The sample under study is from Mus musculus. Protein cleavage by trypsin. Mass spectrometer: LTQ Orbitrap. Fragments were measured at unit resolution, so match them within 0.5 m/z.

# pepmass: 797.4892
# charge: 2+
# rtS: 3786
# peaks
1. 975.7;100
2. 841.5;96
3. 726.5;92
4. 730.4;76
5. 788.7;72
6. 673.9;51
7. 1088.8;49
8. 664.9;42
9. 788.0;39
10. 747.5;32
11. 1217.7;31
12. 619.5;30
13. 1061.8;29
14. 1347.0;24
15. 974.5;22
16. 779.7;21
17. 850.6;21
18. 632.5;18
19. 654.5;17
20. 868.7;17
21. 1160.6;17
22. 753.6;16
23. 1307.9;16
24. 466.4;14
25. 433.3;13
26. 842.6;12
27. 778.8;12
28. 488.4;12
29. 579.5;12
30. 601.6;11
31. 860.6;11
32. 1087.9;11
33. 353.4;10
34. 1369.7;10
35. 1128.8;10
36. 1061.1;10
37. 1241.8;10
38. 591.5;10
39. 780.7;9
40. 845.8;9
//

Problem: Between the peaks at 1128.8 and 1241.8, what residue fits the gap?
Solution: The observed gap, 113.0, agrees with the residue mass of leucine or isoleucine (L/I), 113.1.

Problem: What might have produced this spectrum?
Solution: K[Label:13C(6)]IEEIK[Label:13C(6)]DFLLTAR[Label:13C(6)] (99%)

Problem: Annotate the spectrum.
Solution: 353.4 [y3], 466.4 [y4], 579.5 [y5], 726.5 [y6], 841.5 [y7], 975.7 [y8], 1088.8 [y9], 1217.7 [y10], 1347.0 [y11], 673.9 [y11^2], 730.4 [y12^2], 619.5 [b5], 753.6 [b6], 868.7 [b7], 1128.8 [b9], 1241.8 [b10], 664.9 [y11-H2O^2], 601.6 [b5-H2O], 850.6 [b7-H2O], 591.5 [a5], 488.4 [b4-H2O or y8^2], 788.7 [precursor-H2O^2], 842.6 [y7 isotope]

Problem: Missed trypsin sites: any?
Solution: Count: 0.

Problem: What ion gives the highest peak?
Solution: m/z 975.7 is identified as y8, representing the last 8 residues (KDFLLTAR), charge 1+.